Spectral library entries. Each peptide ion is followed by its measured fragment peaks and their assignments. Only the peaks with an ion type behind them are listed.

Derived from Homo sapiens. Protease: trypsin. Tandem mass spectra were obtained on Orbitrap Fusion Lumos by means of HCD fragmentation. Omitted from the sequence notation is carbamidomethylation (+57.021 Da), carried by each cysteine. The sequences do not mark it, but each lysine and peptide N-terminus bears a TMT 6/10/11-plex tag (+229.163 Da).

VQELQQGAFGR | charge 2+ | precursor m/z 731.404
120.0801 = 1842 imm. F
158.0918 = 1628 y1-NH3
175.1180 = 2035 y1
215.1142 = 780 y2-NH3
230.1692 = 10000 intact tag
301.2432 = 2456 a1
329.2383 = 3172 b1
429.3038 = 597 a2
457.2959 = 2074 b2
507.2723 = 1645 y5
558.3425 = 1040 a3
586.3386 = 3378 b3
699.4236 = 2039 b4
763.3823 = 791 y7
827.4786 = 1184 b5
876.4665 = 1010 y8
955.5416 = 765 b6
1005.5049 = 1028 y9
1006.5040 = 1059 y9 isotope
1012.5480 = 823 b7
1083.5867 = 1103 b8
1133.5731 = 1746 y10
Assignment confidence: high, 99%

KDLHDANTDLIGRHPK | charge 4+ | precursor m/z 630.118
110.0710 = 2657 imm. H
230.1702 = 6671 intact tag
351.7317 = 10000 b2++
376.2762 = 3658 y1
408.2740 = 1881 b3++
473.3291 = 8695 y2
476.8023 = 2726 b4++
525.3431 = 8873 y7++
534.3167 = 9061 b5++
568.3151 = 1160 y13+++
569.8342 = 1451 b6++
610.3857 = 1621 y3
625.6165 = 2003 prec-H2O++++
625.8645 = 6758 prec-NH3++++
626.1119 = 3276 prec-NH3++++ isotope
626.8566 = 1994 b7++
636.6960 = 2852 b13+++
690.4028 = 1340 y10++
702.4538 = 3748 b2
725.9175 = 5800 y11++
734.8942 = 8309 b9++
774.9221 = 978 y12-NH3++
783.4327 = 4892 y12++
791.4349 = 2022 b10++
851.9637 = 2357 y13++
876.4834 = 979 b12++
908.5063 = 2510 y14++
Assignment confidence: high, 99%